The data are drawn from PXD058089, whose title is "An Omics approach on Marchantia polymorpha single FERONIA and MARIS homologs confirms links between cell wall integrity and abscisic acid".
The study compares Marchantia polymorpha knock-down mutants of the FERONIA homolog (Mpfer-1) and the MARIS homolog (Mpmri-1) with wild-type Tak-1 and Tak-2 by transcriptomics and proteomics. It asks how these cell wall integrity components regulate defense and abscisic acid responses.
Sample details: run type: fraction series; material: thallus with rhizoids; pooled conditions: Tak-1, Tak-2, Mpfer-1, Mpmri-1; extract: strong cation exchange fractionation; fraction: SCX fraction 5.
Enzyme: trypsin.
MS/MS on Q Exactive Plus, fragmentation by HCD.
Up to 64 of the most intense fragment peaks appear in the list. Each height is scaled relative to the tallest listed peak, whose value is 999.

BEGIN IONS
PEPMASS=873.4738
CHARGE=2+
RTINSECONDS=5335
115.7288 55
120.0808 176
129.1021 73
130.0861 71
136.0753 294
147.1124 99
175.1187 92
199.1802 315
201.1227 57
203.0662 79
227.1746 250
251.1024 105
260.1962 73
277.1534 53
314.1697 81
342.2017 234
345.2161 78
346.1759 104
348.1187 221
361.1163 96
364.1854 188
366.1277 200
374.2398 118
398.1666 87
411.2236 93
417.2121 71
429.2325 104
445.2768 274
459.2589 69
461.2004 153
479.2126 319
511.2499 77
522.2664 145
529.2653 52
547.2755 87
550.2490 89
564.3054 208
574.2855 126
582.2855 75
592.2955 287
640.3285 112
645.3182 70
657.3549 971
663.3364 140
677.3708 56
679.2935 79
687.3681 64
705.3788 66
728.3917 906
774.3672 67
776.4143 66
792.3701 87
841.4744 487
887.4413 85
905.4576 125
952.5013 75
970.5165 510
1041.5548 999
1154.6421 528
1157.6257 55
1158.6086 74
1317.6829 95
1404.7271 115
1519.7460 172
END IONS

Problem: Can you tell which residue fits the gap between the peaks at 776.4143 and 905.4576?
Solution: The gap equals 129.0433 and corresponds to glutamate (E), which has a residue mass of 129.0426.

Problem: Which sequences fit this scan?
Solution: LLDSYLAEIAPDANLK (confidence 0.99)

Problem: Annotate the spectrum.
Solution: 147.1124 (y1+); 260.1962 (y2+); 374.2398 (y3+); 445.2768 (y4+); 657.3549 (y6+); 728.3917 (y7+); 841.4744 (y8+); 970.5165 (y9+); 1041.5548 (y10+); 1154.6421 (y11+); 1404.7271 (y13+); 1519.7460 (y14+); 227.1746 (b2+); 342.2017 (b3+); 429.2325 (b4+); 592.2955 (b5+); 705.3788 (b6+); 776.4143 (b7+); 905.4576 (b8+); 129.1021 (y1-H2O+); 130.0861 (y1-NH3+); 640.3285 (y6-NH3+); 952.5013 (y9-H2O+); 411.2236 (b4-H2O+); 574.2855 (b5-H2O+); 687.3681 (b6-H2O+); 887.4413 (b8-H2O+); 199.1802 (a2+); 203.0662 (DS internal); 251.1024 (SY internal); 277.1534 (YL internal); 314.1697 (LAE internal); 346.1759 (SYL-H2O internal); 348.1187 (DSY-H2O internal); 364.1854 (SYL internal); 366.1277 (DSY internal); 398.1666 (PDAN internal); 479.2126 (LDSY internal); 511.2499 (PDANL internal); 136.0753 (immonium Y)